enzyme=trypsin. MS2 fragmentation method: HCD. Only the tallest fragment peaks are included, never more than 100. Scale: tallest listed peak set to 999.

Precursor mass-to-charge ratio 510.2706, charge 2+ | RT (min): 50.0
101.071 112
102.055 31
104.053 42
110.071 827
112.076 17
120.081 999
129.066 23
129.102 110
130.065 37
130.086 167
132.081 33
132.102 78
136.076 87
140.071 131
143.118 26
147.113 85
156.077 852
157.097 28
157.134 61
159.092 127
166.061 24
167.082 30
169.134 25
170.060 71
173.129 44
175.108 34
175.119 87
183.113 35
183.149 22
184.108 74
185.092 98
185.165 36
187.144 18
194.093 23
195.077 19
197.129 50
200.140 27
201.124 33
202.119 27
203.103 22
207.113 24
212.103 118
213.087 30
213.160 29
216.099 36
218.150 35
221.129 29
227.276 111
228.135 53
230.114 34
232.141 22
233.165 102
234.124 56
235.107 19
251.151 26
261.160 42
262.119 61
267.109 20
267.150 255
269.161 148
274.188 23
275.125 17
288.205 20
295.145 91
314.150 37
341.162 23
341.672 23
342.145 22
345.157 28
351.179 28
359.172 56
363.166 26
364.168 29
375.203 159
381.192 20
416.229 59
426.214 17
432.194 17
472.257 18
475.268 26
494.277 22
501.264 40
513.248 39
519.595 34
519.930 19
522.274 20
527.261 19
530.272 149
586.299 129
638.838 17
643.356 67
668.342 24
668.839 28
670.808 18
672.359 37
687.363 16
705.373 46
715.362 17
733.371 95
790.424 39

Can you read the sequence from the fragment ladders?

Neutral precursor mass: 1018.527 Da, from m/z 510.2706 at charge 2+.

From the C-terminus, the y series, with water plus one proton (19.018) as its origin:
y1 156.077: +137.059 = H
y2 269.161: +113.084 = L/I
y3 416.229: +147.068 = F
y4 530.272: +114.043 = N
y5 643.356: +113.084 = L/I
y6 790.424: +147.068 = F
From: last y ion; to: whole peptide (MH+); difference: 229.11 = tentatively Q + T, order unknown

That gives [229.11]FLNFLH; these steps do not settle the rest. Each L may be isoleucine.

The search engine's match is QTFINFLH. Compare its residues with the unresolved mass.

- QT: calculated 229.106, observed 229.11
Its calculated mass is 1018.524 Da, and the precursor gives 1018.527.

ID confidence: 99%
Explained peaks: a1 101.071 | Imm-H 110.071 | Imm-F 120.081 | y1 156.077 | IN-CO internal 200.140 | a2 202.119 | b2-H2O 212.103 | b2-NH3 213.087 | IN internal 228.135 | b2 230.114 | FI-CO internal 233.165 | NF-CO internal 234.124 | y2-H2O 251.151 | FI internal 261.160 | NF internal 262.119 | y2 269.161 | b3-H2O 359.172 | FIN internal 375.203 | y3 416.229 | b4-H2O 472.257 | parent-H2O 2+ 501.264 | y4-NH3 513.248 | FINF internal 522.274 | y4 530.272 | b5-H2O 586.299 | y5 643.356 | b6-H2O 733.371 | y6 790.424